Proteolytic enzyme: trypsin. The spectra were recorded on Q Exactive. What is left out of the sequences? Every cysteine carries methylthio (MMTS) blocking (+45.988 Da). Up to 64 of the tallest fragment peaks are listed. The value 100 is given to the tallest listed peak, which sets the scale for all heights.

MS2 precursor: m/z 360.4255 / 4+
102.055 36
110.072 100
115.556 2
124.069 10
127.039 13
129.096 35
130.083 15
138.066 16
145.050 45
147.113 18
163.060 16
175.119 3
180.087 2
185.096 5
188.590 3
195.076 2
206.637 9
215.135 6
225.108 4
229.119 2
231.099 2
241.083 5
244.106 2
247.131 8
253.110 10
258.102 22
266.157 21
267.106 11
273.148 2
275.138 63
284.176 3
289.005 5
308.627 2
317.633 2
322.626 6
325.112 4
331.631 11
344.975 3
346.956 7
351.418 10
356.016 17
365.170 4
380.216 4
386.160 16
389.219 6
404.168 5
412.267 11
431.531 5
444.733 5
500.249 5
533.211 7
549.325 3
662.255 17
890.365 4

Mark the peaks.
102.055 [E immonium], 110.072 [H immonium], 138.066 [b2(2+)], 147.113 [y1], 206.637 [y3(2+)], 229.119 [internal ID], 247.131 [a2], 258.102 [b4-18(2+)], 267.106 [b4(2+)], 322.626 [b5-18(2+)], 331.631 [b5(2+)], 380.216 [y6-18(2+)], 386.160 [b3-18], 389.219 [y6(2+)], 404.168 [b3], 412.267 [y3], 431.531 [b10(3+)], 533.211 [b4], 549.325 [y4], 662.255 [b5], 890.365 [b7]

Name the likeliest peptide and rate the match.
HHEEEIDHHKK
Reliability: 99%

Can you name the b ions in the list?
b2, b3, b4, b5, b7 and b10.